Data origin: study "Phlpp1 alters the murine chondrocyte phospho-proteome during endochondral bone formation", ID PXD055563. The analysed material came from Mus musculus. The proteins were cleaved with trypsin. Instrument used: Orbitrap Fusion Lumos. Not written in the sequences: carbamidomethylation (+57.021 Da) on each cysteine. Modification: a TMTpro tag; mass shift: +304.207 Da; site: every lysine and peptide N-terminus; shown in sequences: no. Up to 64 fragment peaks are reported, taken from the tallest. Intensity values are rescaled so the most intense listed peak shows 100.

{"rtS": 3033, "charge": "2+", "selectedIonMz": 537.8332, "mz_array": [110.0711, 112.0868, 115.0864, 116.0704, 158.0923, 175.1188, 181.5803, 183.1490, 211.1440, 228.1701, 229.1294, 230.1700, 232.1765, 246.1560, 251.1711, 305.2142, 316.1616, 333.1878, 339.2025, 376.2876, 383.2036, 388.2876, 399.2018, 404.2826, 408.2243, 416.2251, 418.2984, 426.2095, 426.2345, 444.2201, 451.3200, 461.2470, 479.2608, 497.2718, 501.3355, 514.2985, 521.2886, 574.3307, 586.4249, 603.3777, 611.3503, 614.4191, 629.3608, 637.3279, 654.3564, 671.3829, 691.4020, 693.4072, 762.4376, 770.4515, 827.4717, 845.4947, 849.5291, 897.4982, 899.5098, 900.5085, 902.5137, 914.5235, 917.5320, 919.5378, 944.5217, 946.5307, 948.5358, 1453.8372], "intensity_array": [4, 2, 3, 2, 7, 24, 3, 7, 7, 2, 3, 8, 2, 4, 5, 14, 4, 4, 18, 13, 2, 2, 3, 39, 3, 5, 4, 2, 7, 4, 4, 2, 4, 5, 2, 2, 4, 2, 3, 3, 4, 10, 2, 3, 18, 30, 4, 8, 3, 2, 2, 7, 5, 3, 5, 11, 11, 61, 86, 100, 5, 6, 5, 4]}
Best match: VPLQSAR
Confidence in the match: 99%
Modifications: only the fixed ones | Elemental formula: C41[13C]7H84N12[15N]2O13 | Calculated monoisotopic mass: 1073.6518 Da | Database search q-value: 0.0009 | Neutral mass: 1073.652 Da | Order taken from the database: none
Matched peaks: 112.0868 R-NH3 immonium, 158.0923 y1-NH3, 175.1188 y1, 229.1294 y2-NH3, 246.1560 y2, 305.2142 intact tag, 316.1616 y3-NH3, 333.1878 y3, 339.2025 internal PLQ, 376.2876 a1, 404.2826 b1, 426.2345 internal PLQS, 444.2201 y4-NH3, 461.2470 y4, 497.2718 internal PLQSA, 501.3355 b2, 574.3307 y5, 586.4249 a3, 614.4191 b3, 654.3564 y6-NH3, 671.3829 y6